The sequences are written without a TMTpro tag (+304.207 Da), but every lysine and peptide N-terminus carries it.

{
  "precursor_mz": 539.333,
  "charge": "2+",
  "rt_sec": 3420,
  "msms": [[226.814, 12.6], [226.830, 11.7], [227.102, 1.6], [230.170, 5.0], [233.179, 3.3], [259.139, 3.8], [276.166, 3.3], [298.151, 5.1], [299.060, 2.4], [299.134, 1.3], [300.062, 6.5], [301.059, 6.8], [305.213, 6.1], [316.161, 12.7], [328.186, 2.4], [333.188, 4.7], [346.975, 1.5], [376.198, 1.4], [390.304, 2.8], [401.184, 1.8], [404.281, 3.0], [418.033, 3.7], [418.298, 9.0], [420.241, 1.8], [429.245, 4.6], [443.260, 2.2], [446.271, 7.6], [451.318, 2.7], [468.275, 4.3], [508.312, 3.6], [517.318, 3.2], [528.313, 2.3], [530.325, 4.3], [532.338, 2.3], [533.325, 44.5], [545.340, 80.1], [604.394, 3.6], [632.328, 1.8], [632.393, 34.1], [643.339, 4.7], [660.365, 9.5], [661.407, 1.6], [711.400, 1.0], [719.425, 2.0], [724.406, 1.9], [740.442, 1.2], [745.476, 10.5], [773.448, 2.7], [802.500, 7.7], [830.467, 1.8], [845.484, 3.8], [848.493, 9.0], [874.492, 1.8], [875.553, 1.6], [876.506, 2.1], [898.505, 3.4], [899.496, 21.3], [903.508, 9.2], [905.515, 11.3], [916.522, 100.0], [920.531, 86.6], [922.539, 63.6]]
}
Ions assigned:
545.340	y5
533.325	b2
632.393	b3
316.161	y3-NH3
745.476	b4
660.365	y6
418.298	b1
802.500	b5
446.271	y4
305.213	tag ion
333.188	y3
643.339	y6-NH3
429.245	y4-NH3
530.325	p-H2O(2+)
259.139	y2-NH3
604.394	a3
276.166	y2
390.304	a1
328.186	internal DVI
528.313	y5-NH3
Peptide call: IDVIGTR - 0.98
Mods: only the fixed ones
Molecular formula: C41[13C]7H85N11[15N]2O14
Monoisotopic mass: 1076.6514 Da
Bond coverage: 5 of 6
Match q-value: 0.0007
Species: Bdellovibrio bacteriovorus
Residues the ladder does not order: T6-R7

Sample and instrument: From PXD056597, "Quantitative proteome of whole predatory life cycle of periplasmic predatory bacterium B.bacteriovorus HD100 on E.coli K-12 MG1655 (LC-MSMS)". Sample species: Bdellovibrio bacteriovorus HD100. Sample conditions: strain: HD100 and K-12 MG1655; material: cell pellet; genotype: wild type; medium: Ca/HEPES buffer. Enzymatic digestion was performed using trypsin. Mass spectrometer: Orbitrap Fusion Lumos.